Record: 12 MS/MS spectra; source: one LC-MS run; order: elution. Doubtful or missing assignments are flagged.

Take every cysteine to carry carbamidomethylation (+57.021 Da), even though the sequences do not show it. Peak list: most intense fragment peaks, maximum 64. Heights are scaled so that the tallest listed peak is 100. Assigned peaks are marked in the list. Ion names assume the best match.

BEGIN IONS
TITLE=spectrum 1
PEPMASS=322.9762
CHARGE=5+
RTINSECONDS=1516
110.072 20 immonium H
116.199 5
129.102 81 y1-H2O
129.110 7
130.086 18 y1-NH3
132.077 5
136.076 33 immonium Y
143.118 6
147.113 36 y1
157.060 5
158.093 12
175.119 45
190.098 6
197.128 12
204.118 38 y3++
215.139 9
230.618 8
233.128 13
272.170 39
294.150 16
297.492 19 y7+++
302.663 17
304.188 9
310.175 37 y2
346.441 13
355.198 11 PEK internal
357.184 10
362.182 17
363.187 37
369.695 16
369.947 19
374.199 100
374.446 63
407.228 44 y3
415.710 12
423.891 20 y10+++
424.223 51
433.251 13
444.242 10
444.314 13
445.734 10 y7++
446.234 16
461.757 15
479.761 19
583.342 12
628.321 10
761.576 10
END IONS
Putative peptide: VELHKNPEKEPYK (confidence 90%)
Precursor mass error: -1.1 ppm
Protein: KIF-binding protein (KIFBP, Q96EK5)
Species: Homo sapiens
Precursor neutral mass: 1609.845 Da

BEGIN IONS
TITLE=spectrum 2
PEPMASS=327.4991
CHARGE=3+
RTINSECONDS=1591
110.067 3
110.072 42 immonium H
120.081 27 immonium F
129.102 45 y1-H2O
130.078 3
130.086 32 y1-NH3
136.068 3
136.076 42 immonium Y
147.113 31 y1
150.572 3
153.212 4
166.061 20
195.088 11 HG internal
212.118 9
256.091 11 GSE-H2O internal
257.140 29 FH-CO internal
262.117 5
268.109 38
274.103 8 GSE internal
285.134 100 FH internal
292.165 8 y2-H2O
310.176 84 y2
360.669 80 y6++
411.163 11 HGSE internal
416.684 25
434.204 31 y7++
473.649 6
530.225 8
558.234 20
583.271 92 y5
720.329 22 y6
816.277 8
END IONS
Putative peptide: IFHGSEYK (confidence 99%)
Precursor mass error: -0.9 ppm
Protein: Zinc finger FYVE domain-containing protein 9 (ZFYVE9, O95405)
Species: Homo sapiens
Precursor neutral mass: 979.475 Da

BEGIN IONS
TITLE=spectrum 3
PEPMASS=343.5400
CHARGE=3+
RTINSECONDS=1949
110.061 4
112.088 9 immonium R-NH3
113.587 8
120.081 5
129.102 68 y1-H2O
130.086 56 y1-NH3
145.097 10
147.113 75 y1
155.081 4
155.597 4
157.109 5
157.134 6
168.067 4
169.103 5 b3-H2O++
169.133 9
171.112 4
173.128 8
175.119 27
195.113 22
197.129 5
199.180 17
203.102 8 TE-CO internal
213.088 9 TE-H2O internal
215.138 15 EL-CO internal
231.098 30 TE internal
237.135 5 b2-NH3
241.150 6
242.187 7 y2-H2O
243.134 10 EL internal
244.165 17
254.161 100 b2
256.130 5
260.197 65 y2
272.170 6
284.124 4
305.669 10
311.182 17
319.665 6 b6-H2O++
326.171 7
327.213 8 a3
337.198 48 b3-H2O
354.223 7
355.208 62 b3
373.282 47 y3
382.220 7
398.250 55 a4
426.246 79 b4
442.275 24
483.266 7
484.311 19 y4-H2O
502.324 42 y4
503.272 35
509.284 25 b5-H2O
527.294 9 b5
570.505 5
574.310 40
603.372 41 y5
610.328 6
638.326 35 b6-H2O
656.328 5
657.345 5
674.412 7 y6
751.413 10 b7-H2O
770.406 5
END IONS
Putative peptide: RPTATELLK (confidence 99%)
Precursor mass error: -4.3 ppm
Protein: eIF-2-alpha kinase GCN2 (EIF2AK4, Q9P2K8)
Species: Homo sapiens
Precursor neutral mass: 1027.598 Da

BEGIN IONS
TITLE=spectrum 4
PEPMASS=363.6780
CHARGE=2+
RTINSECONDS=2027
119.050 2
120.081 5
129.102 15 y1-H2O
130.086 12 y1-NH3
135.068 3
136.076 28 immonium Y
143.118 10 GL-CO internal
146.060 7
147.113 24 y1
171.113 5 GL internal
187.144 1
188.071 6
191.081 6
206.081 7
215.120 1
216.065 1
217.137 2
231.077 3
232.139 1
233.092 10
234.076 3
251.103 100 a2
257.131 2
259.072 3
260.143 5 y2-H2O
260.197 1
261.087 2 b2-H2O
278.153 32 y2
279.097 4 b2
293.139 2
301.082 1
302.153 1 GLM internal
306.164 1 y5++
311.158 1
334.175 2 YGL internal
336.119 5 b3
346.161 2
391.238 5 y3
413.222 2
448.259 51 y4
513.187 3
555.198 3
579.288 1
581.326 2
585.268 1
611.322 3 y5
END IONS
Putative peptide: DYGLMK (confidence 98%)
Precursor mass error: -0.5 ppm
Precursor neutral mass: 725.341 Da

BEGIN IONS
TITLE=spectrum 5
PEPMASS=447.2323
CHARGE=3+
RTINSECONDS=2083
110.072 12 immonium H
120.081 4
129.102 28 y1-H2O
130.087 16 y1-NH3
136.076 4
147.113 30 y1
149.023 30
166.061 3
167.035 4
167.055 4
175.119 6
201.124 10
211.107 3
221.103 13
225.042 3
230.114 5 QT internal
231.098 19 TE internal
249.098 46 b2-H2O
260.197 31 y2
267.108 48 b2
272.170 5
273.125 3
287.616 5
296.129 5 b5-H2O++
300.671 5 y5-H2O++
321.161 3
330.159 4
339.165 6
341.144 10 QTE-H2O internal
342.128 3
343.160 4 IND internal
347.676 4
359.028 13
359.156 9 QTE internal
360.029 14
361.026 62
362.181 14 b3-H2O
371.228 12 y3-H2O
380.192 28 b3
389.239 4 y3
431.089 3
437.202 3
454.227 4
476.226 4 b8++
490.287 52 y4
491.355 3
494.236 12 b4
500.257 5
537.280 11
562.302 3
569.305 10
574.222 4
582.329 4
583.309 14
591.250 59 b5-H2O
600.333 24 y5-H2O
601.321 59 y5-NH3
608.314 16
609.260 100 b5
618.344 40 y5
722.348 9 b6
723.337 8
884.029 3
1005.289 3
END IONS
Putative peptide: EHINDLQTELK (confidence 99%)
Precursor mass error: -2.1 ppm
Protein: Serine/threonine-protein kinase LMTK2 (LMTK2, Q8IWU2)
Species: Homo sapiens
Precursor neutral mass: 1338.675 Da

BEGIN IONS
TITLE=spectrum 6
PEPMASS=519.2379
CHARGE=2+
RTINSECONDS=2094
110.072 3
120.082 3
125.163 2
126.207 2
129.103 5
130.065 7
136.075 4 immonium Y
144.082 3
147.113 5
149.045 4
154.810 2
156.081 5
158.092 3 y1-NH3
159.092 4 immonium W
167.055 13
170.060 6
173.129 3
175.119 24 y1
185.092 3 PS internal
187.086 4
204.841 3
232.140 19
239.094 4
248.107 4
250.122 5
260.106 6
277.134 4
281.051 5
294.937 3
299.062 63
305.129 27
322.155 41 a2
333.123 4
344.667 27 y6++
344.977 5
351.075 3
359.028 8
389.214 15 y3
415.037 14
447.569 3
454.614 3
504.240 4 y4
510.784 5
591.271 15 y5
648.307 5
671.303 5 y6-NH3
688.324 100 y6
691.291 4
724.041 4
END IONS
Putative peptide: WYPSDVDR (confidence 99%)
Precursor mass error: -0.2 ppm
Protein: YLP motif-containing protein 1 (YLPM1, P49750)
Species: Homo sapiens
Precursor neutral mass: 1036.461 Da

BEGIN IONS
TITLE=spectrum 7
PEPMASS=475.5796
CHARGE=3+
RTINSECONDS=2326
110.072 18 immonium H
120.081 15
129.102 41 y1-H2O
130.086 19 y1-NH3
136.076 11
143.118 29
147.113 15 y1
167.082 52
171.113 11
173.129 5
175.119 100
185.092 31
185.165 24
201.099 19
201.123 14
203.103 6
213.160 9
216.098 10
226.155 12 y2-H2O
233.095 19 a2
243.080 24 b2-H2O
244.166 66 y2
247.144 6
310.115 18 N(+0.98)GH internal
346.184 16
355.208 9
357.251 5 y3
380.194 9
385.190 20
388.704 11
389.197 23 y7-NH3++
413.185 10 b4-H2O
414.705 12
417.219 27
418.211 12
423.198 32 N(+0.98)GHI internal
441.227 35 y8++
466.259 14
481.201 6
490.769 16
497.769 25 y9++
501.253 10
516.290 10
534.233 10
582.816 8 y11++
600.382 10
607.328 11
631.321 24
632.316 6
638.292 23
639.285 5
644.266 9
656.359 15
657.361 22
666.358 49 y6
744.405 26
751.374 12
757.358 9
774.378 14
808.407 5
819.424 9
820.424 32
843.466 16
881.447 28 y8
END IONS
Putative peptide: EMGLLSQN(+0.98)GHIPK (confidence 99%)
Precursor mass error: +2.8 ppm
Protein: Kinesin-like protein KIF18A (KIF18A, Q8NI77)
Species: Homo sapiens
Precursor neutral mass: 1423.717 Da

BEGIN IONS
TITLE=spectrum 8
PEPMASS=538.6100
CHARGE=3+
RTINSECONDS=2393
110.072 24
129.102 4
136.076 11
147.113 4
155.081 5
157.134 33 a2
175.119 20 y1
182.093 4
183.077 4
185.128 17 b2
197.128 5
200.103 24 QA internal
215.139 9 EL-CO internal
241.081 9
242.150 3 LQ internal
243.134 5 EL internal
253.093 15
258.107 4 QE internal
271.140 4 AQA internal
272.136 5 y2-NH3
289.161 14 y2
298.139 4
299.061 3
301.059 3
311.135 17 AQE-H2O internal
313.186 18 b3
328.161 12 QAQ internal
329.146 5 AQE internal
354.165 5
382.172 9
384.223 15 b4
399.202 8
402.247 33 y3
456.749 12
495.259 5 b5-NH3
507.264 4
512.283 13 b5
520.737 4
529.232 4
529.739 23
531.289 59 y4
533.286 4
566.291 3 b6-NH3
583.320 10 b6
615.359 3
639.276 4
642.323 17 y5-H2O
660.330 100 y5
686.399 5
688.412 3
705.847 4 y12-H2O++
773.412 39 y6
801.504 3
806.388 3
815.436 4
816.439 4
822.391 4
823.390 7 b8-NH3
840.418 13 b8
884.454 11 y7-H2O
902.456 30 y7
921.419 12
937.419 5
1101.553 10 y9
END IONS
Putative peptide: ALQAQAQELEELNR at M+1 (confidence 80%); or ALQAQAQ(+0.98)ELEELNR (confidence 5%)
Protein: Ras association domain-containing protein 7 (RASSF7, Q02833)
Species: Homo sapiens
Precursor neutral mass: 1612.808 Da (M+1 peak)

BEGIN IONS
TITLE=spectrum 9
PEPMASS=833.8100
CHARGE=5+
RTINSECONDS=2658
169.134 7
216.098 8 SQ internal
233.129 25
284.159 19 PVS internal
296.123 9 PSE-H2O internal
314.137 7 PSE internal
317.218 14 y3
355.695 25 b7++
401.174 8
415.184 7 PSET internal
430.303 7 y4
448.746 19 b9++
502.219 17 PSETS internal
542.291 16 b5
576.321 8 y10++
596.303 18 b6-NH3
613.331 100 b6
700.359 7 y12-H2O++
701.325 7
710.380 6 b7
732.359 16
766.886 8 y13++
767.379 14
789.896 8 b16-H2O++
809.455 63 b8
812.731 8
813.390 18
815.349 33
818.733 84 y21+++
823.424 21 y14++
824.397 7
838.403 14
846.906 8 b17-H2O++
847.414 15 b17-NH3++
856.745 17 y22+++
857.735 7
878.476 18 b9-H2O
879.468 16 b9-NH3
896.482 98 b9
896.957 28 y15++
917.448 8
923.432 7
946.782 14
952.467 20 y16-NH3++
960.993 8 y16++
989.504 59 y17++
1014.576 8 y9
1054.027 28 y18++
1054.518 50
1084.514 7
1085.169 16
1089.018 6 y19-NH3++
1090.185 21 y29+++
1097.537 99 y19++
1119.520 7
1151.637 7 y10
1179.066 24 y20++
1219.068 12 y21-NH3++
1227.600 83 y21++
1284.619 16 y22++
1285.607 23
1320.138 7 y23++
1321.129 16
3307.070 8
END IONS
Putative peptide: KADVQAPVSPSETSQANPYSEGQFLDEHHSVNFHLGLK at M+1 (confidence 90%)
Protein: Telomere-associated protein RIF1 (RIF1, Q5UIP0)
Species: Homo sapiens
Precursor neutral mass: 4164.014 Da (M+1 peak)

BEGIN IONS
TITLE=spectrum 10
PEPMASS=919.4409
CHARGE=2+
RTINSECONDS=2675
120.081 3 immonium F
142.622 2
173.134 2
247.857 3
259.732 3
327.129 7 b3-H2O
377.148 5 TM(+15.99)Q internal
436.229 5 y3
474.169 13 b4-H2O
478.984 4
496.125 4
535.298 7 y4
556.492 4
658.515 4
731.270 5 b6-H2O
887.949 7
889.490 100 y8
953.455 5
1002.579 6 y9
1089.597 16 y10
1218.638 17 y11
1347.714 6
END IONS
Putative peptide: ENTM(+15.99)QESLPSGIVNFR (confidence 90%)
Precursor mass error: -0.2 ppm
Protein: Telomere-associated protein RIF1 (RIF1, Q5UIP0)
Species: Homo sapiens
Precursor neutral mass: 1836.867 Da

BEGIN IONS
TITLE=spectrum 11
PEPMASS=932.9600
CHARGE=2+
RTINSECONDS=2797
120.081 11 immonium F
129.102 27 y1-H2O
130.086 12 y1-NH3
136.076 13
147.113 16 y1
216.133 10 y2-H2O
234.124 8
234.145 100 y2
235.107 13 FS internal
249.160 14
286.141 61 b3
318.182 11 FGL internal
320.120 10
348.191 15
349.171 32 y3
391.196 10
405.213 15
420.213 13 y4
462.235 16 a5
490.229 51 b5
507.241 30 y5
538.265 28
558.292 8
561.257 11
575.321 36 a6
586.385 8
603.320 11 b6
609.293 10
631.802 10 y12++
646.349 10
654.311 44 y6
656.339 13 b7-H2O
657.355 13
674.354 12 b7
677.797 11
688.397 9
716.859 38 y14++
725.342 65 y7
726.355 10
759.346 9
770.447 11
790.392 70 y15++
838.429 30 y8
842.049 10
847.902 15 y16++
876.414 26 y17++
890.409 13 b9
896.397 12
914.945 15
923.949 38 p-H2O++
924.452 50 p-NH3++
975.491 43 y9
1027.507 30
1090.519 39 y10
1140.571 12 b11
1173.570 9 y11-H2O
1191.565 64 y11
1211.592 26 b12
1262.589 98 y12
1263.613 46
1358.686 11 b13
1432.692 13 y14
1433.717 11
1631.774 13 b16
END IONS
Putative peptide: IGDFGLATDHLAFSADSK (confidence 99%)
Precursor mass error: +2.8 ppm
Protein: eIF-2-alpha kinase GCN2 (EIF2AK4, Q9P2K8)
Species: Homo sapiens
Precursor neutral mass: 1863.905 Da

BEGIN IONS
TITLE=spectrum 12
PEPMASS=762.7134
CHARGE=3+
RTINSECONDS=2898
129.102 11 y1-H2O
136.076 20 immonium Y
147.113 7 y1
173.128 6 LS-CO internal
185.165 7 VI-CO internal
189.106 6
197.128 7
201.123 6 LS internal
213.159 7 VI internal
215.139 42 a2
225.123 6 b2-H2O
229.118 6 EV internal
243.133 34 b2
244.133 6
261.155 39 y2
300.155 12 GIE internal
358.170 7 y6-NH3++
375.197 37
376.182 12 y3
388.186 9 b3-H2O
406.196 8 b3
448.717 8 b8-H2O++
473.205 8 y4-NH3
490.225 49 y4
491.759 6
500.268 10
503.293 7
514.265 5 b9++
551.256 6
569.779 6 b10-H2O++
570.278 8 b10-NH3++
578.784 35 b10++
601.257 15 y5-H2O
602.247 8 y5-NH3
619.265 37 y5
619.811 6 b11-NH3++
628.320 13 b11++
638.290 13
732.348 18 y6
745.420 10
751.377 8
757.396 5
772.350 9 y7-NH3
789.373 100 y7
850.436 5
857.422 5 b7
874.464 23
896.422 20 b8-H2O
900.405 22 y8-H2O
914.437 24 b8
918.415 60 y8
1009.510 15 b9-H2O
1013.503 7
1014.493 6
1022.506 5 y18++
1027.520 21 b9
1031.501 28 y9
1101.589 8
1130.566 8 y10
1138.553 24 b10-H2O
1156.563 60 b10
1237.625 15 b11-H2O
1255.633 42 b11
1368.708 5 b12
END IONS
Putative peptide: ELYLSHNGIEVIEGLENN(+0.98)NK (confidence 70%); or ELYLSHNGIEVIEGLEN(+0.98)NNK (confidence 20%)
The site of the modification is ambiguous.
Protein: Protein phosphatase 1 regulatory subunit 7 (PPP1R7, Q15435)
Species: Homo sapiens
Precursor neutral mass: 2285.118 Da

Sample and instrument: Material from Homo sapiens was analysed. Protein cleavage by trypsin. How were the ions fragmented? By HCD.